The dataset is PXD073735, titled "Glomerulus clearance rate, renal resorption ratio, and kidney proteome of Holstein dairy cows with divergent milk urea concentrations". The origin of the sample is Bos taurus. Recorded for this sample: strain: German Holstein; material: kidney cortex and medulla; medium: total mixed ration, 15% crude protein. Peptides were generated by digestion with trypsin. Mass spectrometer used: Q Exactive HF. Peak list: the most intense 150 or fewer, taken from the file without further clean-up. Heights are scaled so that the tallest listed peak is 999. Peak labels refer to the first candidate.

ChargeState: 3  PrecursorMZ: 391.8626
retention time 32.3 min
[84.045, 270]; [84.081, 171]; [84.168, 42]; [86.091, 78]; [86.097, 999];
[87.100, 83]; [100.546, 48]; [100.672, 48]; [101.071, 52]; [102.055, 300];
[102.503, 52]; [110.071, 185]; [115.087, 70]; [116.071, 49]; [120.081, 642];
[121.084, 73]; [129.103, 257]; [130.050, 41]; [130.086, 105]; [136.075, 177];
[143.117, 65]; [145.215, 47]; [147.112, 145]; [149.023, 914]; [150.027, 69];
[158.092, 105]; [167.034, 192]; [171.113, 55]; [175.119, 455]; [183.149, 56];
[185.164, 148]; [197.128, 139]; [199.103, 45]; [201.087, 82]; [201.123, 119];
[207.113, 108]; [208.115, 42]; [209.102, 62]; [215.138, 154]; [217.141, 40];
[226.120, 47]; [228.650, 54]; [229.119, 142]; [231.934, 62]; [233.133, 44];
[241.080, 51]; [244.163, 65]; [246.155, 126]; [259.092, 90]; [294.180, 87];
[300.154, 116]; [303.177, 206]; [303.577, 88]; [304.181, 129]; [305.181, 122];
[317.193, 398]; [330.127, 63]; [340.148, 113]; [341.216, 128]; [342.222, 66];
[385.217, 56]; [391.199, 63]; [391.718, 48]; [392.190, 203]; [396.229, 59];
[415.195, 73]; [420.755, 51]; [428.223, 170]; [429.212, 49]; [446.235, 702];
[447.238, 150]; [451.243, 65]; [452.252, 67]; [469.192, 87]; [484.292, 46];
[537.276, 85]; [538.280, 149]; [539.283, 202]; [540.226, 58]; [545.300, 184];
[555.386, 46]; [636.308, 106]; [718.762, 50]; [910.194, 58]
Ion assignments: 446.235 -> y4 | 175.119 -> y1 | 317.193 -> y3 | 102.055 -> a1 | 84.045 -> immonium E-H2O | 545.300 -> y5 | 428.223 -> y4-H2O | 447.238 -> y4 M+1 | 246.155 -> y2 | 300.154 -> int VEA | 340.148 -> b3-H2O | 158.092 -> y1-NH3 | 259.092 -> b2 | 469.192 -> b4-H2O | 540.226 -> b5-H2O | 241.080 -> b2-H2O | 429.212 -> y4-NH3
Best candidate: EEVEAAVEAAR
P(correct): 99%
Runners-up: none in contention
Modified residues: none; Chemical formula: C48H80N14O20; Precursor mass error: -1.2 ppm; Share of listed intensity explained: 29%; Backbone bonds with an ion: 6 of 10; Source protein: 2-aminomuconic semialdehyde dehydrogenase (ALDH8A1, A0A140T874); Residues: 45-55; Species: Bos taurus; Measured neutral mass: 1172.566 Da